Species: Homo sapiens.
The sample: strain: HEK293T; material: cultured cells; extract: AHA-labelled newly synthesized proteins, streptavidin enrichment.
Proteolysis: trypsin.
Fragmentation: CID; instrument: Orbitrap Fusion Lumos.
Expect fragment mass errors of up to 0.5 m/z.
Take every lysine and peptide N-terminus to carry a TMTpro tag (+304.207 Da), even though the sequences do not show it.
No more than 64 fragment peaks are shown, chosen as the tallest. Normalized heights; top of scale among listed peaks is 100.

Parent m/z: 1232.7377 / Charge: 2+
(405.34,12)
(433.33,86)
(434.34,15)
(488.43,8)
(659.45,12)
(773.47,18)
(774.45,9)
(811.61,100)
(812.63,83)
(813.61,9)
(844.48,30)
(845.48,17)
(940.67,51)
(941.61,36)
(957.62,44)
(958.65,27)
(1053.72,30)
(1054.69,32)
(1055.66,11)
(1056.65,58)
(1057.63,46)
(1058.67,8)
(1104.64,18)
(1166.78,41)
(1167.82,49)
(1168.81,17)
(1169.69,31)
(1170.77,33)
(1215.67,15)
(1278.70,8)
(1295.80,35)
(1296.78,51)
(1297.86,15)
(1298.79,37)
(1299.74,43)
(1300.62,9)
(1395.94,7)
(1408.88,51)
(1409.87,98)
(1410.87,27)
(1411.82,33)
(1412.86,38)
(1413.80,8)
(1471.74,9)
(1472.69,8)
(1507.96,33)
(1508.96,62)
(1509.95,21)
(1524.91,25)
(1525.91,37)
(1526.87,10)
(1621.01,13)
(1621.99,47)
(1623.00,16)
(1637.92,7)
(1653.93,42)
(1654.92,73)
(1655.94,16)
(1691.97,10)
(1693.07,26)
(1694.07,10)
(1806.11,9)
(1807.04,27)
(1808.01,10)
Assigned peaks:
* 488.43 = y4+
* 811.61 = y7+
* 940.67 = y8+
* 1053.72 = y9+
* 1166.78 = y10+
* 1295.80 = y11+
* 1408.88 = y12+
* 1507.96 = y13+
* 1621.01 = y14+
* 1691.97 = y15+
* 1806.11 = y16+
* 433.33 = b1+
* 659.45 = b3+
* 773.47 = b4+
* 844.48 = b5+
* 957.62 = b6+
* 1056.65 = b7+
* 1169.69 = b8+
* 1298.79 = b9+
* 1411.82 = b10+
* 1524.91 = b11+
* 1653.93 = b12+
* 1278.70 = y11-NH3+
* 405.34 = a1+
* 434.34 = b1+ isotope
* 774.45 = b4+ isotope
* 845.48 = b5+ isotope
* 941.61 = y8+ isotope
* 958.65 = b6+ isotope
* 1057.63 = b7+ isotope
What it could be: {"QPENALVLELLEPLLSIIR": 0.99}
Modified residues: only the fixed ones
Elemental formula: C107[13C]7H195N25[15N]2O32
Error: -1.2 ppm
Intensity explained: 50%
Protein: Myb-binding protein 1A (MYBBP1A, Q9BQG0)
Position in protein: 839-857
Species: Homo sapiens
Order not shown by the fragments: P2-E3, P13-L15, S16-R19